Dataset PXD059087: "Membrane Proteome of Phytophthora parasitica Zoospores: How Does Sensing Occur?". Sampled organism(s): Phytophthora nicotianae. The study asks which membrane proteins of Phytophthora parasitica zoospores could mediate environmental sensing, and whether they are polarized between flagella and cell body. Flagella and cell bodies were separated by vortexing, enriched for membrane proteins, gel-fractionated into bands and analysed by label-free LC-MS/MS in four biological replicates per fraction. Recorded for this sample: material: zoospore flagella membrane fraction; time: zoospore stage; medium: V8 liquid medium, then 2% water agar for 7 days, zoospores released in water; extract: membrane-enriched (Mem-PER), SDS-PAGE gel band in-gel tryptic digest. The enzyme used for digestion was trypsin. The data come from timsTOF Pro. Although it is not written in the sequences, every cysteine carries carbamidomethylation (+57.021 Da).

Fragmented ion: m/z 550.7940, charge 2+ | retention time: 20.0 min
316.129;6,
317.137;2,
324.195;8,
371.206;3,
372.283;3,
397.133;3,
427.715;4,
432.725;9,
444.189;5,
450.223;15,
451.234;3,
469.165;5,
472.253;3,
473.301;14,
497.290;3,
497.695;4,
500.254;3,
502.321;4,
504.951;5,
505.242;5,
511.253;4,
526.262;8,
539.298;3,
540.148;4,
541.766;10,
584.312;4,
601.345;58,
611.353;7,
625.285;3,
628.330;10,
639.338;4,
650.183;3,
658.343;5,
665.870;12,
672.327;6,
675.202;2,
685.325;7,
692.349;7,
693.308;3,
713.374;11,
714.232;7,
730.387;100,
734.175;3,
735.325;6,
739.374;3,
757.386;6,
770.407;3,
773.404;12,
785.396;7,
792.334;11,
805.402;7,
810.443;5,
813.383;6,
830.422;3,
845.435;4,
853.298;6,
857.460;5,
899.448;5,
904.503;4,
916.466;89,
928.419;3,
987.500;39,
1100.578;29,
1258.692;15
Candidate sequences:
1. LAWEQGQIR	99%
Chemical formula: C49H77N15O14 | Calculated mass: 1099.5774 Da | Explained intensity: 53% | Measured neutral mass: 1099.573 Da
Ion assignments: {"internal WE": 316.129, "b3+": 371.206, "internal WEQ": 444.189, "y7-NH3++": 450.223, "a4+": 472.253, "b4+": 500.254, "y5-NH3+": 584.312, "y5+": 601.345, "b6+": 685.325, "y6+": 730.387, "a7+": 785.396, "b7+": 813.383, "y7-NH3+": 899.448, "y7+": 916.466, "y8+": 987.500}